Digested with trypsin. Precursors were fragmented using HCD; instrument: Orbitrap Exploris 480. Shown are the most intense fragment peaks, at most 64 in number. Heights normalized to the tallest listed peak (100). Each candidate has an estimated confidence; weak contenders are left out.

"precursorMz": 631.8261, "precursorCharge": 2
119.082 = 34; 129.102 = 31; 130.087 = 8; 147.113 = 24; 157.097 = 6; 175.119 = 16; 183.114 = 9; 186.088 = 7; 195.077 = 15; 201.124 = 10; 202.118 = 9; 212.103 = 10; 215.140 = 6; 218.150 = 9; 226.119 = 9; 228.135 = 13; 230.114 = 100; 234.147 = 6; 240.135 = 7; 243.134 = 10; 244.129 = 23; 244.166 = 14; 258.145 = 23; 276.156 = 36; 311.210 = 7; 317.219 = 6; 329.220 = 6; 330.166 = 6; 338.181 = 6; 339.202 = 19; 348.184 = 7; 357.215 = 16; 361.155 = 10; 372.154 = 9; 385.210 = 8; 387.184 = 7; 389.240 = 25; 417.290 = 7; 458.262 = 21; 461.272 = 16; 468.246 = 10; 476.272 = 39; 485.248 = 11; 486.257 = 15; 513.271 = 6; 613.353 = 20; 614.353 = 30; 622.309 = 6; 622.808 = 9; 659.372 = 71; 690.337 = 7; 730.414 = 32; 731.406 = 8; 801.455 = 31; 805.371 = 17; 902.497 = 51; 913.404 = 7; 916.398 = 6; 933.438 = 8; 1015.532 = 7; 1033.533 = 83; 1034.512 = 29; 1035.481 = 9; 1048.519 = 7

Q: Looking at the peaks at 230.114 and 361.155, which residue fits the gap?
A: Gap: 131.041 | Match: methionine (M) | Residue mass: 131.040

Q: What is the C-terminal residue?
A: Lysine, i.e. K.

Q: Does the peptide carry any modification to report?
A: No, there is none to report.

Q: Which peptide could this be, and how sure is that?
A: TQMTAAPTSVQK (0.99)

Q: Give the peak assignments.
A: 129.102 y1-H2O, 130.087 y1-NH3, 147.113 y1, 202.118 a2, 212.103 b2-H2O, 226.119 int(TAA-H2O), 228.135 int(VQ), 230.114 b2, 240.135 int(AAP), 244.129 int(TAA), 258.145 y2-NH3, 357.215 y3-NH3, 361.155 b3, 385.210 int(PTSV), 461.272 y4, 659.372 y6, 730.414 y7, 801.455 y8, 902.497 y9, 1015.532 y10-H2O, 1033.533 y10